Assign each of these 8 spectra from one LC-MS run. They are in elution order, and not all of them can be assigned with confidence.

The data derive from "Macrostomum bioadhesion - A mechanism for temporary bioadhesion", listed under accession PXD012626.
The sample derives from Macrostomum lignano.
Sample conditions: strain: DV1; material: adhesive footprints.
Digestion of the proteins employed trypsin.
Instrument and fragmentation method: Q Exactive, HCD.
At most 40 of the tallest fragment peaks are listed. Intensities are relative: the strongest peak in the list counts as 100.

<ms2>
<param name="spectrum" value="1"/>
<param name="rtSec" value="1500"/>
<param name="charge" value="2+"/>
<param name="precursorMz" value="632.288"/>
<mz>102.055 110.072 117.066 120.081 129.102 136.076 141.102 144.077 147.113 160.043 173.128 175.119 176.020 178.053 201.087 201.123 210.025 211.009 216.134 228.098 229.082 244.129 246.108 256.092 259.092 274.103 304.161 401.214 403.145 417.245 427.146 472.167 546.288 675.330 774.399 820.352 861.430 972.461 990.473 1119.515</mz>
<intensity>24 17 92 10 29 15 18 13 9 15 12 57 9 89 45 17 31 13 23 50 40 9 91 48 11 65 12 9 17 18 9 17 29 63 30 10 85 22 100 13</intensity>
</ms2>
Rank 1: (cam)-SEESVEEIER
Confidence: 85%
Bond coverage: 9 of 9
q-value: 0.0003
Fragment ions:
* 102.06 = immonium E
* 117.07 = a1
* 175.12 = y1
* 246.11 = a2
* 256.09 = b2-H2O
* 259.09 = internal EE
* 274.10 = b2
* 304.16 = y2
* 403.15 = b3
* 417.25 = y3
* 472.17 = b4-H2O
* 546.29 = y4
* 675.33 = y5
* 774.40 = y6
* 861.43 = y7
* 972.46 = y8-H2O
* 990.47 = y8
* 1119.52 = y9

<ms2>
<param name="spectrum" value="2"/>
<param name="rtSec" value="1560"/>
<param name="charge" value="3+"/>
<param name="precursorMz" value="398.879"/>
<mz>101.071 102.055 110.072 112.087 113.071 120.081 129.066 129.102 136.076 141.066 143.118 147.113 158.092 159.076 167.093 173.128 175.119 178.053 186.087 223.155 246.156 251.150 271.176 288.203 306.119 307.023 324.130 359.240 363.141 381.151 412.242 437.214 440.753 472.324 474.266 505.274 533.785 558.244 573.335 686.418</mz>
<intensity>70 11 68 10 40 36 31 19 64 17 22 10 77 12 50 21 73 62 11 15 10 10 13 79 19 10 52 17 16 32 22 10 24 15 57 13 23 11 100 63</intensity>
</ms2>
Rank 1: GAGEH(cam)IVGELR
Confidence: 55%
Alternative assignments: (cam)-GAGEHIVGELR, 10%; GAGE(cam)HIVGELR, 5%
Fragment ions (top candidate):
* 101.07 = a2
* 102.06 = immonium E
* 110.07 = immonium H
* 112.09 = immonium R-NH3
* 129.07 = b2
* 158.09 = a3
* 175.12 = y1
* 186.09 = b3
* 271.18 = y2-NH3
* 288.20 = y2
* 306.12 = internal EH(cam)-H2O
* 324.13 = internal EH(cam)
* 363.14 = internal GEH(cam)-H2O
* 381.15 = internal GEH(cam)
* 437.21 = internal EH(cam)I
* 440.75 = y7++
* 474.27 = y4
* 505.27 = y8++
* 533.79 = y9++
* 573.34 = y5
* 686.42 = y6

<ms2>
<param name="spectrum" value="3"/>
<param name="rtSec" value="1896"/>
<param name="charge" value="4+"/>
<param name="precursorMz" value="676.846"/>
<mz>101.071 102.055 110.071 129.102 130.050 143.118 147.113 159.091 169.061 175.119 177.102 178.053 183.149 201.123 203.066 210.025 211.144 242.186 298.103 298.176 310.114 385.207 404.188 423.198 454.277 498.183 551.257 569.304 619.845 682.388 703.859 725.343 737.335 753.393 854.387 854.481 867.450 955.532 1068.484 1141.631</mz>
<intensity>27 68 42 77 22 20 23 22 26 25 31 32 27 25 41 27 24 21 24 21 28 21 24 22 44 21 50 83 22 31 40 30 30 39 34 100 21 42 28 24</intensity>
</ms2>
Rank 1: EGEEAKVEVDLVNRDPNQLN(deam)GHLK
Confidence: 90%
Bond coverage: 7 of 23
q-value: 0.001
Fragment ions:
* 101.07 = immonium Q
* 102.06 = a1
* 110.07 = immonium H
* 129.10 = y1-H2O
* 147.11 = y1
* 169.06 = b2-H2O
* 242.19 = y2-H2O
* 298.10 = b3-H2O
* 310.11 = internal N(deam)GH
* 423.20 = internal LN(deam)GH
* 454.28 = y4
* 498.18 = b5-H2O
* 569.30 = y5
* 682.39 = y6
* 703.86 = y12++
* 725.34 = b7-H2O
* 753.39 = y13++
* 854.39 = b8-H2O
* 867.45 = y15++
* 1068.48 = b10-H2O

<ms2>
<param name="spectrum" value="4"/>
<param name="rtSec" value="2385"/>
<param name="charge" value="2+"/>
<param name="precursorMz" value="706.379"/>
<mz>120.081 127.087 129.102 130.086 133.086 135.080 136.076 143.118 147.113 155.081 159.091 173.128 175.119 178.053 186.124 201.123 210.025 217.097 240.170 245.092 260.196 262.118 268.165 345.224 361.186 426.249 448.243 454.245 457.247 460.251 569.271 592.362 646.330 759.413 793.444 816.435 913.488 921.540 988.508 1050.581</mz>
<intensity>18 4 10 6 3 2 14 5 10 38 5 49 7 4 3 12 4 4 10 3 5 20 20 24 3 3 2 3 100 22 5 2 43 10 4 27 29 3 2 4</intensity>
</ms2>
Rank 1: FNVEKDIAAYIK selected as M+1
Confidence: 85%
Bond coverage: 7 of 11
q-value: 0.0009
Fragment ions:
* 120.08 = immonium F
* 129.10 = y1-H2O
* 130.09 = y1-NH3
* 136.08 = immonium Y
* 147.11 = y1
* 245.09 = b2-NH3
* 260.20 = y2
* 262.12 = b2
* 361.19 = b3
* 793.44 = y7
* 921.54 = y8
* 988.51 = b9
* 1050.58 = y9

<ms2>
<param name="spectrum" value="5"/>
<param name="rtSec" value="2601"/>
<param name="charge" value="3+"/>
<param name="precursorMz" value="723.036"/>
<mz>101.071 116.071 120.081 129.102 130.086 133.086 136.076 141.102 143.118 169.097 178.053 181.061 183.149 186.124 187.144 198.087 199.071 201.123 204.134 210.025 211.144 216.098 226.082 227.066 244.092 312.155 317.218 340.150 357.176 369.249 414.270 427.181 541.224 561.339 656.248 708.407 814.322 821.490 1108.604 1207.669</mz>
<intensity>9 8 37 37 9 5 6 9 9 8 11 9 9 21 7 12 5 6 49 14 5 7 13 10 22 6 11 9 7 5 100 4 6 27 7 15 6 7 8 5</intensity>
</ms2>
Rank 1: no peptide assigned

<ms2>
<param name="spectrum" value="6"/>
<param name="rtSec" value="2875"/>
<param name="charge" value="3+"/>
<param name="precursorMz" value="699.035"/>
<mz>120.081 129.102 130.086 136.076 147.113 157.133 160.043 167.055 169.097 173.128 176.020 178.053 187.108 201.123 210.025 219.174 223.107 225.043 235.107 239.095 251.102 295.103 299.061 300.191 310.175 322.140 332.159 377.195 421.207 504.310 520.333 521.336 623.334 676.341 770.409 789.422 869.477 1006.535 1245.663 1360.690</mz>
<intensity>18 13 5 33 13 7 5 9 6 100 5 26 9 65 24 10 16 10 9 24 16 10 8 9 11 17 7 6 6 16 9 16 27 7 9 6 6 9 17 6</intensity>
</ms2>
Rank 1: SIVSYAIDPAAHVAELFYK selected as M+1
Confidence: 99%
Bond coverage: 9 of 18
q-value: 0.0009
Fragment ions:
* 120.08 = immonium F
* 129.10 = y1-H2O
* 130.09 = y1-NH3
* 136.08 = immonium Y
* 147.11 = y1
* 169.10 = internal PA
* 173.13 = a2
* 187.11 = internal VS
* 201.12 = b2
* 223.11 = internal SY-CO
* 235.11 = internal YA
* 251.10 = internal SY
* 300.19 = b3
* 310.18 = y2
* 322.14 = internal SYA
* 377.20 = y6-NH3++
* 421.21 = internal VSYA
* 623.33 = y11++
* 770.41 = y6
* 869.48 = y7
* 1006.54 = y8
* 1245.66 = y11
* 1360.69 = y12

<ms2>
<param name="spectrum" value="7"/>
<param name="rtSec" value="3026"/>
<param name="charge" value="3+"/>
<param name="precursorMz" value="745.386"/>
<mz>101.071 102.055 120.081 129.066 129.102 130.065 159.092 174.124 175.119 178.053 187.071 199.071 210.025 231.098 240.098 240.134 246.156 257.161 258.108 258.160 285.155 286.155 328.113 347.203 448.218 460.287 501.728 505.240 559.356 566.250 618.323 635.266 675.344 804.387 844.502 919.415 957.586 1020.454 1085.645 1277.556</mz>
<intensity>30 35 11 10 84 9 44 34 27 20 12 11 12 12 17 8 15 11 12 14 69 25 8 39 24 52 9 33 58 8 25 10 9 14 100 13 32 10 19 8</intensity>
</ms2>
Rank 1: (cam)-VQYGLGEDTEQIVWVLTAR
Confidence: 75%
Fragment ions:
* 101.07 = immonium Q
* 102.06 = immonium E
* 129.10 = a1
* 159.09 = immonium W
* 175.12 = y1
* 187.07 = internal GE
* 231.10 = internal TE
* 240.10 = internal EQ-H2O
* 246.16 = y2
* 257.16 = a2
* 258.11 = internal EQ
* 258.16 = internal VW-CO
* 285.16 = b2
* 286.16 = internal VW
* 347.20 = y3
* 448.22 = b3
* 460.29 = y4
* 505.24 = b4
* 559.36 = y5
* 618.32 = b5
* 675.34 = b6
* 804.39 = b7
* 844.50 = y7
* 919.42 = b8
* 957.59 = y8
* 1020.45 = b9
* 1085.65 = y9
* 1277.56 = b11

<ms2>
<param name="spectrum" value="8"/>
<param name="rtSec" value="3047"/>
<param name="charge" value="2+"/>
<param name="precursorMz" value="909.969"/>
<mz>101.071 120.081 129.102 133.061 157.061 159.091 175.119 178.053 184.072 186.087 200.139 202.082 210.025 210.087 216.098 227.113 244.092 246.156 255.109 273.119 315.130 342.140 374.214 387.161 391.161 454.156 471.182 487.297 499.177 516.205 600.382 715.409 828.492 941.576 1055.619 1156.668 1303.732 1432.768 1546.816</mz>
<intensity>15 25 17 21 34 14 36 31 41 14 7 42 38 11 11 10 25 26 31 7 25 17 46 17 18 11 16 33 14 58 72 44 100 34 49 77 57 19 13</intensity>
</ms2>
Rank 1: (cam)-GSANEFTNILDLIQAR
Confidence: 70%
Fragment ions:
* 101.07 = immonium Q
* 120.08 = immonium F
* 175.12 = y1
* 184.07 = b2-H2O
* 186.09 = internal AN
* 202.08 = b2
* 216.10 = internal TN
* 244.09 = internal NE
* 246.16 = y2
* 255.11 = b3-H2O
* 273.12 = b3
* 315.13 = internal ANE
* 374.21 = y3
* 387.16 = b4
* 391.16 = internal NEF
* 487.30 = y4
* 499.18 = b5-NH3
* 516.21 = b5
* 600.38 = y5
* 715.41 = y6
* 828.49 = y7
* 941.58 = y8
* 1055.62 = y9
* 1156.67 = y10
* 1303.73 = y11
* 1432.77 = y12
* 1546.82 = y13